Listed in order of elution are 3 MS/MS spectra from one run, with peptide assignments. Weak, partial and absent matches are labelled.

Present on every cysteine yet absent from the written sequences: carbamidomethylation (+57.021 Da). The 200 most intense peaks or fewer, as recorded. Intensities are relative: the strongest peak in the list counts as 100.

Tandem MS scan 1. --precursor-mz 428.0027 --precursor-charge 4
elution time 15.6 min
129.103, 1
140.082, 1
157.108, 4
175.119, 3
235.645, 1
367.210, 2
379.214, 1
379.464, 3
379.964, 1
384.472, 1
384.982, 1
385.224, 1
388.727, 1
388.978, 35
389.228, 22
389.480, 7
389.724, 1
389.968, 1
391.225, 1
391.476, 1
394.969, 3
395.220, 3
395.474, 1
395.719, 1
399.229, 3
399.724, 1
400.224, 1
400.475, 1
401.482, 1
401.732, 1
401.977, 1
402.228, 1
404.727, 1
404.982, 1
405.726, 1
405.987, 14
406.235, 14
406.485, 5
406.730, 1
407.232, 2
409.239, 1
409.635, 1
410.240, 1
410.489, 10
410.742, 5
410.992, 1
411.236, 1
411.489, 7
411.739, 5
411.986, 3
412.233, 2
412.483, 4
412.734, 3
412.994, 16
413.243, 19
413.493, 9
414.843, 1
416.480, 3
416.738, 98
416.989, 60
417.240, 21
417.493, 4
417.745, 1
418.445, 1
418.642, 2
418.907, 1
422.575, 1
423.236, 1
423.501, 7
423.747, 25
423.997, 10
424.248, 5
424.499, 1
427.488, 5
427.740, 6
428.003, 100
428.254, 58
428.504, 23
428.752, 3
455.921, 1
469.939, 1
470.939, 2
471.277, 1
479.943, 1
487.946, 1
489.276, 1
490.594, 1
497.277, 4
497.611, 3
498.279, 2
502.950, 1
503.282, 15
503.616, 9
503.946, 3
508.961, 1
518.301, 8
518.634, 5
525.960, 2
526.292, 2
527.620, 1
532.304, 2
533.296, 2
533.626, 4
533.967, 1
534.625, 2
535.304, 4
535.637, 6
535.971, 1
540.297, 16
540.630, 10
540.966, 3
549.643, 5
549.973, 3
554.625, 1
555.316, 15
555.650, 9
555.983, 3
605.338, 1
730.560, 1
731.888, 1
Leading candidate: unidentified

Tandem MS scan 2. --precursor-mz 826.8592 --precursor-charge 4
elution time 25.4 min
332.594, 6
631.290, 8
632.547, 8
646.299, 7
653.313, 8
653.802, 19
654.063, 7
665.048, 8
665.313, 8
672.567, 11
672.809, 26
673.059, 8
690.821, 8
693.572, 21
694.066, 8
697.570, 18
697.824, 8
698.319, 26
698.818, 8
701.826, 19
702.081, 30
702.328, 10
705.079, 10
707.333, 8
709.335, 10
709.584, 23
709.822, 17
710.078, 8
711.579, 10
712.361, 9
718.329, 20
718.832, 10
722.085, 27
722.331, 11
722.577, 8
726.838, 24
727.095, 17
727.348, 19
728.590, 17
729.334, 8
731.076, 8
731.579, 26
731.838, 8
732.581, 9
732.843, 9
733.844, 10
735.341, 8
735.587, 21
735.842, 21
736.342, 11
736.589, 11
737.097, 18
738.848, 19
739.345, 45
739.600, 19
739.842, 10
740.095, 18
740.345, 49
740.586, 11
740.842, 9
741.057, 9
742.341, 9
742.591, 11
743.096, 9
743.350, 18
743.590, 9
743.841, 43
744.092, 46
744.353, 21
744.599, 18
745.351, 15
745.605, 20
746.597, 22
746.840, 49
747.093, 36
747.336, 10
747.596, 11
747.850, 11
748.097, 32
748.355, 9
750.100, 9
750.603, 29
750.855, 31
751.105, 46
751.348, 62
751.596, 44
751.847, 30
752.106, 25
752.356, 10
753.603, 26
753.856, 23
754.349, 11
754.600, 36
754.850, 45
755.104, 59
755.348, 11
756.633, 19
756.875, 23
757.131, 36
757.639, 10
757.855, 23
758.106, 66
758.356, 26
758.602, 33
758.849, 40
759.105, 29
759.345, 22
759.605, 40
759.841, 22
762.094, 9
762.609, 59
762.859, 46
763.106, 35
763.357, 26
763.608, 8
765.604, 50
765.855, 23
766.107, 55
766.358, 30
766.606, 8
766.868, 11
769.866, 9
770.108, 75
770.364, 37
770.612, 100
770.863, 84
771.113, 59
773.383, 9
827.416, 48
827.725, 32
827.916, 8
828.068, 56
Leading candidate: unassigned

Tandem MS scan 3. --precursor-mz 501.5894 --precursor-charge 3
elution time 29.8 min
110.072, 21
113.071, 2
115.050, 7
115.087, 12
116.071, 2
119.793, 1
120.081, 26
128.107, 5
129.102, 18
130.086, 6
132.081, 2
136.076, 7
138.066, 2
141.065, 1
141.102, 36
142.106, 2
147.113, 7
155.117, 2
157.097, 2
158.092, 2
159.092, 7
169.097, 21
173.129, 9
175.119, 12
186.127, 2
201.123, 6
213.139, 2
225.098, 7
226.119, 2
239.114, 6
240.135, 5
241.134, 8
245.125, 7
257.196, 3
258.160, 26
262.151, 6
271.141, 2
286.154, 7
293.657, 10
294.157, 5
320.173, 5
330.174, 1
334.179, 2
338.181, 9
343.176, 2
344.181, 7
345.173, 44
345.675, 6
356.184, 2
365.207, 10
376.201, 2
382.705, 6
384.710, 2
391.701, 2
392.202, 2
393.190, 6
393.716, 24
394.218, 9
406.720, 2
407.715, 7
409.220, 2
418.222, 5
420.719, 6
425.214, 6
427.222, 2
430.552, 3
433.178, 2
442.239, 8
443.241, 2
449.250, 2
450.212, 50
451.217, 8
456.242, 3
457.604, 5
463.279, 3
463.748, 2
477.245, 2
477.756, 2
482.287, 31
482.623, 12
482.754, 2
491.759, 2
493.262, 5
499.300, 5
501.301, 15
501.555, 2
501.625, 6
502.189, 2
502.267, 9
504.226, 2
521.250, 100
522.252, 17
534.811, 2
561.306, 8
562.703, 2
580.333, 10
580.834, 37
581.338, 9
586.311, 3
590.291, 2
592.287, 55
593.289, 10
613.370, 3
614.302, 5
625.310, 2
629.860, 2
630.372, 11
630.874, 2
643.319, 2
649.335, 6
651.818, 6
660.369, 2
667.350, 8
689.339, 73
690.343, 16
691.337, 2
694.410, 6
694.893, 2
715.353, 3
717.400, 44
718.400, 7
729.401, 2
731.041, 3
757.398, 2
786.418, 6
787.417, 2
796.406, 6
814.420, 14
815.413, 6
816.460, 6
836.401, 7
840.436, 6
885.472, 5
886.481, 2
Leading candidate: no confident match

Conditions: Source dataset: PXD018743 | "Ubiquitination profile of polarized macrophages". Sampled organism(s): Mus musculus. Sample details: material: macrophages; treatment: lipopolysaccharide; extract: K-ε-GG ubiquitin remnant peptide enrichment. Digestion was done with trypsin. Instrument: Q Exactive, HCD.